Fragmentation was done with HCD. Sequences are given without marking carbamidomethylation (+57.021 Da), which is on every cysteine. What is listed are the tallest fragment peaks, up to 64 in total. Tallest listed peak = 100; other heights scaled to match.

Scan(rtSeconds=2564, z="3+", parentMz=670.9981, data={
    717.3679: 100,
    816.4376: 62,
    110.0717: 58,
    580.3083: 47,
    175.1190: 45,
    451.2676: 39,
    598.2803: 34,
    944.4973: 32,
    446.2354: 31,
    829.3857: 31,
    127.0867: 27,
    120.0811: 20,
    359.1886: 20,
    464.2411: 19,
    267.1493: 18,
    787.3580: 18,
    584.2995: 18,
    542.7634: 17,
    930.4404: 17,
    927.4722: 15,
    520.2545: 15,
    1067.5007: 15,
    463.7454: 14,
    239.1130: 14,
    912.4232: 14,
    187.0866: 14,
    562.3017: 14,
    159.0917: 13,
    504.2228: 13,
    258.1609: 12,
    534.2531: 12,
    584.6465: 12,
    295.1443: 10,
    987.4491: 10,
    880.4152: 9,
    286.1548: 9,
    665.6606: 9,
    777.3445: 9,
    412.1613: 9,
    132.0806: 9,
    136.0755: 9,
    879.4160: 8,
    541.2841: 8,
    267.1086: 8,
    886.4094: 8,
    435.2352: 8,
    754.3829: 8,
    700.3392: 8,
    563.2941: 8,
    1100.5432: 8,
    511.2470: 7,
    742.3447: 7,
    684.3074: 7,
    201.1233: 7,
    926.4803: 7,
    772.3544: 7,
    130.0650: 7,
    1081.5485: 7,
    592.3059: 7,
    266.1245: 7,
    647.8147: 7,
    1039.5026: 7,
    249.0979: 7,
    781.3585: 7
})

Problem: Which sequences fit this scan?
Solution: MESRPVETHQVHEYLR
ID confidence: 99%

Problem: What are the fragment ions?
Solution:
175.12,y1
451.27,y3
580.31,y4
717.37,y5
359.19,y5^2
816.44,y6
944.50,y7
1081.55,y8
541.28,y8^2
754.38,y12^2
504.22,b4
700.34,b6
829.39,b7
930.44,b8
1067.50,b9
534.25,b9^2
598.28,b10^2
647.81,b11^2
562.30,y4-H2O
926.48,y7-H2O
927.47,y7-NH3
463.75,y7-H2O^2
464.24,y7-NH3^2
912.42,b8-H2O
772.35,b13-NH3^2
1039.50,a9
239.11,int. TH
249.10,int. HE-H2O
266.12,int. HQ
267.11,int. HE
110.07,Imm-H
136.08,Imm-Y

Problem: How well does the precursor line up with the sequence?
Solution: Expected m/z 670.9987; deviation -0.8 ppm.

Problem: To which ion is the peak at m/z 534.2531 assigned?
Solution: m/z 534.2531 = b9^2; the first 9 residues (MESRPVETH), charge 2+.